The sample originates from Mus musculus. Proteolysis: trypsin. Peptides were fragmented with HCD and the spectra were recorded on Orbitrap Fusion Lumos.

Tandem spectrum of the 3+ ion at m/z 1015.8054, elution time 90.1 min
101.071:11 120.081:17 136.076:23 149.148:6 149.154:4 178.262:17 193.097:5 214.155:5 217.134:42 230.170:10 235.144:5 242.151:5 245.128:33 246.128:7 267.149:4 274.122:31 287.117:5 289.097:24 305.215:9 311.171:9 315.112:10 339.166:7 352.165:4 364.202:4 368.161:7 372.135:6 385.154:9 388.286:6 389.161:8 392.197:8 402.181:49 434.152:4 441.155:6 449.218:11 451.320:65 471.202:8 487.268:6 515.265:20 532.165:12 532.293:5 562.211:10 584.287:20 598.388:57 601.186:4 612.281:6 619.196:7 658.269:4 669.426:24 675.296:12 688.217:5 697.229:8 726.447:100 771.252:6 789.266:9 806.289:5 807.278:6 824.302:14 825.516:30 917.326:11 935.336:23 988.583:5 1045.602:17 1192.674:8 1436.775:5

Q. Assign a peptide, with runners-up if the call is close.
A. LC[Carbamidomethyl]QLC[Carbamidomethyl]PGC[Carbamidomethyl]GC[Carbamidomethyl]SSTQPFFGYVGAFK[TMTpro] (prob. 0.99)

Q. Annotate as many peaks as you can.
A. 451.320 y1 | 598.388 y2 | 669.426 y3 | 726.447 y4 | 825.516 y5 | 988.583 y6 | 1045.602 y7 | 1192.674 y8 | 274.122 b2 | 402.181 b3 | 515.265 b4 | 675.296 b5 | 385.154 b3-17 | 658.269 b5-17 | 246.128 a2 | 487.268 a4 | 214.155 QL-28 internal | 217.134 PF-28 internal | 242.151 QL internal | 245.128 PF internal | 289.097 C[Carbamidomethyl]Q internal | 315.112 C[Carbamidomethyl]PG internal | 352.165 FFG internal | 368.161 FGY internal | 372.135 PGC[Carbamidomethyl]G internal | 392.197 PFF internal | 449.218 PFFG internal | 532.165 PGC[Carbamidomethyl]GC[Carbamidomethyl] internal | 562.211 C[Carbamidomethyl]QLC[Carbamidomethyl] internal | 612.281 PFFGY internal | 619.196 PGC[Carbamidomethyl]GC[Carbamidomethyl]S internal | 101.071 immonium Q | 120.081 immonium F | 136.076 immonium Y | 305.215 intact tag